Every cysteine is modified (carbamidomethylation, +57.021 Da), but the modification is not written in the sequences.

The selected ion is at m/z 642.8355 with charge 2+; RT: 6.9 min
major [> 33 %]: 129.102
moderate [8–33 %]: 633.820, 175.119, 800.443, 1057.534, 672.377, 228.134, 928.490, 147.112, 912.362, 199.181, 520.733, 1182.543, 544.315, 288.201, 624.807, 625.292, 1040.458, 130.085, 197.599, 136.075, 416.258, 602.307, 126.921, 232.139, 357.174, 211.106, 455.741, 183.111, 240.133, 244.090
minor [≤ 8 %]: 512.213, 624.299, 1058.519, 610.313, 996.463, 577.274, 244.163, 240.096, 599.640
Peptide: INEQQQQQLR
Confidence in the match: near certain
Elemental formula: C52H89N19O19 | Monoisotopic mass: 1283.6582 Da | Precursor error: -1.4 ppm | Backbone bonds with an ion: 8 of 9 | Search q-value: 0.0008 | Species: Stylophora pistillata | Precursor neutral mass: 1283.656 Da
Assignments:
- 175.119: y1
- 288.201: y2
- 416.258: y3
- 544.315: y4
- 672.377: y5
- 800.443: y6
- 928.490: y7
- 1057.534: y8
- 228.134: b2
- 357.174: b3
- 211.106: b2-NH3
- 633.820: precursor-H2O++

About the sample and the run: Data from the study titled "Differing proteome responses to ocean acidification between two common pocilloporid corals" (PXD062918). Source species: Stylophora pistillata. The sample: material: whole body tissue; treatment: seawater pCO2 ~940 ppm; time: 62 days; medium: seawater at 28 C; method: Q Exactive HF, label-free. Protease: trypsin. The method of fragmentation was HCD.